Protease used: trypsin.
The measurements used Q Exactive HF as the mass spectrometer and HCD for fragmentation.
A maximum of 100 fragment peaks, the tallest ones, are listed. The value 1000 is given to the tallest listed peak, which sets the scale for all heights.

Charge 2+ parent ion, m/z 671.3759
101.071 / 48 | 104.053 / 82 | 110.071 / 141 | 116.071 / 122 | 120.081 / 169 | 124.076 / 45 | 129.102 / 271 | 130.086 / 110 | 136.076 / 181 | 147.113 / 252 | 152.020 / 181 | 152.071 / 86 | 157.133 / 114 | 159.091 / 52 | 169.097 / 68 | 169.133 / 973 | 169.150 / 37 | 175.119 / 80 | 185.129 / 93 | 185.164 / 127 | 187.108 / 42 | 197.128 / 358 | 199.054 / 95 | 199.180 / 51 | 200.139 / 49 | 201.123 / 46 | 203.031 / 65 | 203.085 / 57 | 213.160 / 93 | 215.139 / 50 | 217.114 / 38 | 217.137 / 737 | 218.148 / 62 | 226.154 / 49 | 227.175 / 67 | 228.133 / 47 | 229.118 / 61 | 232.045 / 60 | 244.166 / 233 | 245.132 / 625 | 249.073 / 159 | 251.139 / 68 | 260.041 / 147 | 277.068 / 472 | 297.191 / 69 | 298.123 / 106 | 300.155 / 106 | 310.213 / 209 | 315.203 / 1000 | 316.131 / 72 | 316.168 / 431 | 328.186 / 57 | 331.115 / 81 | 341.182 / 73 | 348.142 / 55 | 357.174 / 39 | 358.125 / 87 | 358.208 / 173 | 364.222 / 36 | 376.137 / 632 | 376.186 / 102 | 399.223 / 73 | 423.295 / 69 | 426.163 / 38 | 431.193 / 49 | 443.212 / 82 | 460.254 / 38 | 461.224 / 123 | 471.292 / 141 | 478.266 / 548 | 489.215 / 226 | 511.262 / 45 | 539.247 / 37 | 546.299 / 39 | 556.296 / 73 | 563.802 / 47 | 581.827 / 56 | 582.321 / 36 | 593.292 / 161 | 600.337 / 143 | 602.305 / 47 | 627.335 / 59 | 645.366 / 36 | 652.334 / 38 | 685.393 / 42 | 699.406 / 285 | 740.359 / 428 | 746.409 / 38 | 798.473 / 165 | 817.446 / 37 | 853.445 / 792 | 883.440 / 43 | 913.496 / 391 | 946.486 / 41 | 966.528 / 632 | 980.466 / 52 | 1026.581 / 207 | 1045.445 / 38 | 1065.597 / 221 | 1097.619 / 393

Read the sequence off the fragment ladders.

Precursor (2+) at m/z 671.3759: neutral mass 1340.737 Da.

y series, C-terminal end first, starting from the mass of water plus a proton (19.018):
y1 147.113: +128.095 = K
y2 244.166: +97.053 = P
y3 358.208: +114.042 = N
y4 471.292: +113.084 = L/I
y5 600.337: +129.045 = E
y6 699.406: +99.069 = V
y7 798.473: +99.067 = V
y8 913.496: +115.023 = D
y9 1026.581: +113.085 = L/I
y10 1097.619: +71.038 = A
Remaining mass between the last y ion and MH+: 244.13 = possibly F + P, or L/I + M (order not shown)

b series, read from the N-terminus, starting from a proton (1.007):
b2 245.132: +244.125 = possibly F + P, or L/I + M (order not shown)
b3 316.168: +71.036 = A

That gives <gap 244.125>ALDVVELNPK; these steps do not settle the rest. Mass does not tell L from I, so L stands for either.

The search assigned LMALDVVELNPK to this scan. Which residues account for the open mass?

- LM: calculated 244.125, observed 244.125
Total: 1340.737 Da calculated, 1340.737 Da from the precursor.

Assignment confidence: 0.99
Peak identities:
  104.053 imm(M)
  129.102 y(1)-H2O
  130.086 y(1)-NH3
  147.113 y(1)
  217.137 a(2)
  226.154 y(2)-H2O
  244.166 y(2)
  245.132 b(2)
  300.155 internal ALD
  316.168 b(3)
  328.186 internal LDV
  341.182 y(3)-NH3
  357.174 internal ELN
  358.208 y(3)
  399.223 internal ALDV
  431.193 internal MALD
  443.212 internal DVVE
  471.292 y(4)
  582.321 y(5)-H2O
  600.337 y(5)
  699.406 y(6)
  798.473 y(7)
  853.445 b(8)-H2O
  913.496 y(8)
  966.528 b(9)-H2O
  1026.581 y(9)
  1097.619 y(10)